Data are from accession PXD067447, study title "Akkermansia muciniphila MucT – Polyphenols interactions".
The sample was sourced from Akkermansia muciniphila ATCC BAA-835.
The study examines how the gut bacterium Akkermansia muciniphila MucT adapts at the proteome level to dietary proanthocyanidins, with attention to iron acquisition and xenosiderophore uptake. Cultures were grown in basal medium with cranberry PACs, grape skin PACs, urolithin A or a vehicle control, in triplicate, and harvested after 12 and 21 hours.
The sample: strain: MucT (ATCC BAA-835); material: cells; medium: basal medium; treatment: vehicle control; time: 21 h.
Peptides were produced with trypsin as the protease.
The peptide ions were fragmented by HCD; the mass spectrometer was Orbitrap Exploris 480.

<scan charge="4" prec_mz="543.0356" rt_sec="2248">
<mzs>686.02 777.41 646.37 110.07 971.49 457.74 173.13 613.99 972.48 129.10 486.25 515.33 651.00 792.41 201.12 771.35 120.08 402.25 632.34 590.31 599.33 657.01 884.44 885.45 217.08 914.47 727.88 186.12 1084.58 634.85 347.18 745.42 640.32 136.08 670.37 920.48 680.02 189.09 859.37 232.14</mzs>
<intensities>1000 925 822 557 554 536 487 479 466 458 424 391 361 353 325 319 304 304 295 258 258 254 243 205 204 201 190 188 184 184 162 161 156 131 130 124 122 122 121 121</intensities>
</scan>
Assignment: LSEAGKEDAALLGHMMLAVGR
Confidence: 99%
Other candidates: nothing close
PTMs: none
Calculated monoisotopic mass: 2168.1082 Da
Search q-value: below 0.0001
Neutral mass: 2168.113 Da
Residues the ladder does not order: G5-K6, A18-V19, G20-R21
Peak assignments: 110.07 H immonium; 173.13 a2; 186.12 internal GK; 189.09 internal SE-CO; 201.12 b2; 217.08 internal SE; 232.14 y2; 402.25 y4; 457.74 y8(2+); 486.25 y9(2+); 515.33 y5; 590.31 y17(3+); 599.33 y11(2+); 613.99 y18(3+); 634.85 y12(2+); 646.37 y6; 657.01 y19(3+); 670.37 y13(2+); 686.02 y20(3+); 727.88 y14(2+); 777.41 y7; 792.41 y15(2+); 884.44 b17(2+); 914.47 y8; 920.48 y18(2+); 971.49 y9; 1084.58 y10
Likely co-fragmented peptide: KLENFLIYNFPCK/3 at m/z 543.62, with 347.18 y3; 632.34 b5; 745.42 b6; 771.35 y6